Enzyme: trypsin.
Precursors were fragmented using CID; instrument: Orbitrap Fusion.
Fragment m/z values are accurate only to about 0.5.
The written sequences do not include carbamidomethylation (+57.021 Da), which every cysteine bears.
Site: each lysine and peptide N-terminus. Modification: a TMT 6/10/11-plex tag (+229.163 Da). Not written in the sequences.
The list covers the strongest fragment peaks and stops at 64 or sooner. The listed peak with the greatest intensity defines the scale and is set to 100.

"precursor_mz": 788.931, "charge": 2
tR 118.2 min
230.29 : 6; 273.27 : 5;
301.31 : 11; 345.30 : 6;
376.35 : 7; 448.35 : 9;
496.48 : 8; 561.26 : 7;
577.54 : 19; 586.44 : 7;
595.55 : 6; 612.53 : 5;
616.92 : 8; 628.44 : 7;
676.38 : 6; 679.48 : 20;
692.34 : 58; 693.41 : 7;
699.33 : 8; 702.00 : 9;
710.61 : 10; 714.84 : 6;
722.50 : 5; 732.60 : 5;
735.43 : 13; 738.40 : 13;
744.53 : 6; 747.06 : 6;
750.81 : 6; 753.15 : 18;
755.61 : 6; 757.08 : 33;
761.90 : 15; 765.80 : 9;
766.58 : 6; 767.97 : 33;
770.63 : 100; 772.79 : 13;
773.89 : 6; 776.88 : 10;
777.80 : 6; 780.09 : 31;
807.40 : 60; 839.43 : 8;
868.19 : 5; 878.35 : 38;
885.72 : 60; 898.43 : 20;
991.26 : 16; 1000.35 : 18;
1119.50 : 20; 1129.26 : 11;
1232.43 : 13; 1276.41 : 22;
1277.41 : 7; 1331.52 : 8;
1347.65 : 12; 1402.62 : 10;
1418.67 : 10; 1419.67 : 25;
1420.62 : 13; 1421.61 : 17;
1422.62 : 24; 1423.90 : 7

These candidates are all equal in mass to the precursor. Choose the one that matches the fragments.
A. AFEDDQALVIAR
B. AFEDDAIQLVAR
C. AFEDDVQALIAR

It's B: AFEDDAIQLVAR. Number of matched b and y ions: 13 for A, 19 for B and 12 for C.

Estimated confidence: very strong
Matched peaks: 770.63 (y7), 807.40 (b5), 885.72 (y8), 692.34 (b4), 878.35 (b6), 780.09 (p-H2O²⁺), 1276.41 (y11), 1119.50 (b8), 1000.35 (y9), 991.26 (b7), 1232.43 (b9), 301.31 (b1), 1402.62 (b11), 448.35 (b2), 1331.52 (b10), 699.33 (y6), 1277.41 (y11 isotope), 586.44 (y5), 693.41 (b4 isotope), 345.30 (y3), 273.27 (a1)